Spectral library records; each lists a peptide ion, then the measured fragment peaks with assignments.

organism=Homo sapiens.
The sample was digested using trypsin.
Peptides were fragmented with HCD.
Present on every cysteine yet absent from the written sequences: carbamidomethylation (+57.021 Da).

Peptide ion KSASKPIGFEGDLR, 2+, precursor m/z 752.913
120.082 , 0.09 immonium F
129.104 , 0.14
175.120 , 0.06 y_1
198.126 , 0.02 b_2-H2O
216.136 , 0.06 b_2
272.972 , 0.04
281.115 , 0.06
287.174 , 0.02 b_3
288.205 , 0.40 y_2
294.955 , 0.04
328.198 , 0.24
356.196 , 0.07 b_4-H2O
374.207 , 0.04 b_4
375.139 , 0.02
381.684 , 0.02
460.257 , 0.02 y_4
464.962 , 0.02
473.961 , 0.02
474.964 , 0.02
484.293 , 0.02 b_5-H2O
498.266 , 0.03
502.304 , 0.27 b_5
563.815 , 0.07
568.740 , 0.04
589.303 , 0.02 y_5
627.864 , 1.00
628.850 , 0.46
688.857 , 0.09
689.370 , 0.07
712.443 , 0.02 b_7
716.340 , 0.02
739.353 , 0.04
740.338 , 0.06
743.911 , 0.06 precursor-H2O++
744.413 , 0.09 precursor-H2O++ M+1
793.393 , 0.07 y_7
833.390 , 0.02
1003.529 , 0.73 y_9
1131.621 , 0.05 y_10
1217.625 , 0.15 b_12
Confidence: near certain